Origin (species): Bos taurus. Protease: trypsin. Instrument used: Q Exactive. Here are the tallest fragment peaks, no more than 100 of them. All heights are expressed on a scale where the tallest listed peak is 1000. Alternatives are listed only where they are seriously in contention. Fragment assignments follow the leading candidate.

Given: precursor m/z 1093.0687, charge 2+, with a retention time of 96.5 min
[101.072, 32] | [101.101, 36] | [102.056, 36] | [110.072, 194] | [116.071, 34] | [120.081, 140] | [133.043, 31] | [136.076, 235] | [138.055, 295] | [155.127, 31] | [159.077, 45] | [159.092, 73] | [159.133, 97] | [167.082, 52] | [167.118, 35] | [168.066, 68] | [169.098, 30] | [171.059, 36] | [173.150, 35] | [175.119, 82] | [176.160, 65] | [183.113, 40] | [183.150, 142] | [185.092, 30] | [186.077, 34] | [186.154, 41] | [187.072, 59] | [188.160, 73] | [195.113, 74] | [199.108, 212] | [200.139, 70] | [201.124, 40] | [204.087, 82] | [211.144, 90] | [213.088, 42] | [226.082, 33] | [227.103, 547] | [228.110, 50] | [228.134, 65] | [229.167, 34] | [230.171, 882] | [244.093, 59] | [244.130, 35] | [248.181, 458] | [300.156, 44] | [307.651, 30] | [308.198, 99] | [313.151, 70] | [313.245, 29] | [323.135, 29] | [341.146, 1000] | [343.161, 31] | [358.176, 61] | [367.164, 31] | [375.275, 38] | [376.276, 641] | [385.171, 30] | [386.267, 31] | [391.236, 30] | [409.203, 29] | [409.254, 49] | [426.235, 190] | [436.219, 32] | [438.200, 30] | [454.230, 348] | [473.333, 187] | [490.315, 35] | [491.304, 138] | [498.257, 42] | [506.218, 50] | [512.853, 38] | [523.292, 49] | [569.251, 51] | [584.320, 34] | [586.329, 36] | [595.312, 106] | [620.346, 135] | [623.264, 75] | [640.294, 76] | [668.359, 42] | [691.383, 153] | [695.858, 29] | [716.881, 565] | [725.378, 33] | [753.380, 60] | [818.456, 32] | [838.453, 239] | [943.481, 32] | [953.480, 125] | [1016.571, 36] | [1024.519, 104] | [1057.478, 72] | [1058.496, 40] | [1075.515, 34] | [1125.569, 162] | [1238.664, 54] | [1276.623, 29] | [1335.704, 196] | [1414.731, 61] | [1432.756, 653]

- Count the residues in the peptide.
  18 residues in total.

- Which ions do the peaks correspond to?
  376.276 = y1 | 491.304 = y2 | 620.346 = y3 | 691.383 = y4 | 838.453 = y5 | 953.480 = y6 | 1024.519 = y7 | 1125.569 = y8 | 1335.704 = y10 | 668.359 = y10++ | 1432.756 = y11 | 716.881 = y11++ | 187.072 = b2 | 300.156 = b3 | 640.294 = b6 | 753.380 = b7 | 623.264 = b6-NH3 | 159.077 = a2 | 308.198 = internal LPP | 323.135 = internal PEN-H2O | 341.146 = internal PEN | 454.230 = internal IPEN | 498.257 = internal PLTAD | 595.312 = internal PPLTAD | 102.056 = E immonium | 120.081 = F immonium | 230.171 = tag ion

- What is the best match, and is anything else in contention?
  DAIPENLPPLTADFAEDK(+229.16) - 99%

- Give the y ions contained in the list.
  y1, y2, y3, y4, y5, y6, y7, y8, y10 and y11.

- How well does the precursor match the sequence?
  The m/z should be 1093.0649 in theory, so the error is +3.4 ppm.